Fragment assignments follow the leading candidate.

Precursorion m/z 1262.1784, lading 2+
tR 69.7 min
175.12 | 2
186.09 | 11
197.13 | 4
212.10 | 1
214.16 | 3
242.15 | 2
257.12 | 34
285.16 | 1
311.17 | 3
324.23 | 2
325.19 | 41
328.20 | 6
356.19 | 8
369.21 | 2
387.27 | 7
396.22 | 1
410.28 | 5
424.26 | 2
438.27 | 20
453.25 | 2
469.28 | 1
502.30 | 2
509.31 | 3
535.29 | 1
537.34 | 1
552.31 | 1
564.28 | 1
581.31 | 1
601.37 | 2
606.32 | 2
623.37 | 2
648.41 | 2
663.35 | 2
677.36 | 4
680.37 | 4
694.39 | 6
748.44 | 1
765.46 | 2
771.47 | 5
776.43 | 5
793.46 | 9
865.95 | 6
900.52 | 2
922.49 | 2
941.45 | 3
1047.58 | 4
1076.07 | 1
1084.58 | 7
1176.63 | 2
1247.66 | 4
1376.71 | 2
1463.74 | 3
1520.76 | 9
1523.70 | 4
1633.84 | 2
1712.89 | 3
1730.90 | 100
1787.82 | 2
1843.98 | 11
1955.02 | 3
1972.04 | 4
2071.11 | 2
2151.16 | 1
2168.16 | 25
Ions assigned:
ion	m/z
y1+ +R	175.12
y3+ +LV	387.27
y4+ +D	502.30
y5+ +V	601.37
y7+ +GI	771.47
y8+ +E	900.52
y9+ +F	1047.58
y10+ +E	1176.63
y11+ +A	1247.66
y12+ +E	1376.71
y13+ +S	1463.74
y14+ +G	1520.76
y15+ +I	1633.84
y16+ +P	1730.90
y16++	865.95
y17+ +I	1843.98
y17++	922.49
y18+ +Q	1972.04
y19+ +V	2071.11
y20+ +P	2168.16
y20++	1084.58
b2+ +AN	186.09
b3+ +A	257.12
b4+ +V	356.19
b5+ +P	453.25
b6+ +V	552.31
b7+ +Q	680.37
b8+ +I	793.46
y16-H2O+	1712.89
y18-NH3+	1955.02
y20-NH3++	1076.07
b6-NH3+	535.29
b7-NH3+	663.35
b8-NH3+	776.43
a4+	328.20
a8+	765.46
internal VP	197.13
internal QI-CO	214.16
internal QI	242.15
internal NAV	285.16
internal IPI	324.23
internal PVQ	325.19
internal VPVQ	424.26
internal PVQI	438.27
internal PVQIPI	648.41
Suggested sequence: ANAVPVQIPIGSEAEFEGIVDLVR
Conf.: 0.99
Also possible: none in contention
Mods: none
Intensity explained: 89%
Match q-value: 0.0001
From protein: Elongation factor G 2 (fusB, P74228)
Position in protein: 157-180
Organism: Synechocystis sp.
Precursor neutral mass: 2522.342 Da

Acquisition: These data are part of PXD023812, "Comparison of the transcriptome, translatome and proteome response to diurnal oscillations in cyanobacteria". Organism(s): Synechocystis sp. PCC 6803 substr. GT-I. Experimental condition: strain: PCC 6803 substrain GT-I; material: cells; medium: BG-11; setting: turbidostat photobioreactor, artificial day-night light regime, 7% CO2. Proteins were subjected to digestion with trypsin. These are HCD spectra acquired on Q Exactive HF.